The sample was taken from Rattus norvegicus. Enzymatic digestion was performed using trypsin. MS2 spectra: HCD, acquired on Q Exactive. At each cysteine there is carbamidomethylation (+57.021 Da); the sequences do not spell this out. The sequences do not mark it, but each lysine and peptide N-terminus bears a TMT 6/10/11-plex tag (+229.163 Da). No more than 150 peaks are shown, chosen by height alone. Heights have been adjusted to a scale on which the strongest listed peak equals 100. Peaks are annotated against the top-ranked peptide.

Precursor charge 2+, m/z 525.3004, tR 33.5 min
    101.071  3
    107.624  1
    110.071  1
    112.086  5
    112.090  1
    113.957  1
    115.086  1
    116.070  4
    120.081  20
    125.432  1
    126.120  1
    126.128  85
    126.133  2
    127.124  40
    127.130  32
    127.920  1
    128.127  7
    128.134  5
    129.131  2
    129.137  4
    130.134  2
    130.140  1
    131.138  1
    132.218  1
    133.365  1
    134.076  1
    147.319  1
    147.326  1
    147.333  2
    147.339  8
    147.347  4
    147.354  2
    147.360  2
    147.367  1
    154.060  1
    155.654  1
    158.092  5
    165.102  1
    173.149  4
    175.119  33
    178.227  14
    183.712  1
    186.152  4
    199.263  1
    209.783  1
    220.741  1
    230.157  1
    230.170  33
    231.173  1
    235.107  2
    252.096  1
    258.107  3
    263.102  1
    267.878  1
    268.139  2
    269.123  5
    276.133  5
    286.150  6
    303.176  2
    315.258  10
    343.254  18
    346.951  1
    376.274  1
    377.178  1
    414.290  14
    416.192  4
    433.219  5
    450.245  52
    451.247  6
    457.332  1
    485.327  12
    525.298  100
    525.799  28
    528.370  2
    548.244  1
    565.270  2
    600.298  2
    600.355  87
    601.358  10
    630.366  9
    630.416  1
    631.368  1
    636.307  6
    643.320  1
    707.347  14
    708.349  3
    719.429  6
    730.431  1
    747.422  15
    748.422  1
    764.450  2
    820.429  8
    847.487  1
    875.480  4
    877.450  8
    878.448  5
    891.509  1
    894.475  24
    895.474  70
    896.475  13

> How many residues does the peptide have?
Residues: 7.

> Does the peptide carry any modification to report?
None to report.

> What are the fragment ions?
101.071 immonium Q; 112.086 immonium R-NH3; 120.081 immonium F; 126.120 reporter ion; 126.128 reporter ion; 126.133 reporter ion; 127.124 reporter ion; 127.130 reporter ion; 128.127 reporter ion; 128.134 reporter ion; 129.131 reporter ion; 129.137 reporter ion; 130.134 reporter ion; 130.140 reporter ion; 131.138 reporter ion; 158.092 y1-NH3; 175.119 y1; 230.170 tag ion; 231.173 tag ion+i; 235.107 internal DF-CO; 258.107 internal AAD; 263.102 internal DF; 276.133 internal FQ; 286.150 y2-NH3; 303.176 y2; 315.258 a1; 343.254 b1; 414.290 b2; 433.219 y3-NH3; 450.245 y3; 451.247 y3+i; 457.332 a3; 485.327 b3; 525.298 precursor²⁺; 525.799 precursor²⁺+i; 548.244 y4-NH3; 565.270 y4; 600.355 b4; 601.358 b4+i; 636.307 y5; 707.347 y6; 708.349 y6+i; 719.429 a5; 747.422 b5; 748.422 b5+i; 847.487 a6; 875.480 b6

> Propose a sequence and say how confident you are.
LAADFQR
Est. probability: 99%

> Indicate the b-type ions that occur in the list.
b1, b2, b3, b4, b5 and b6.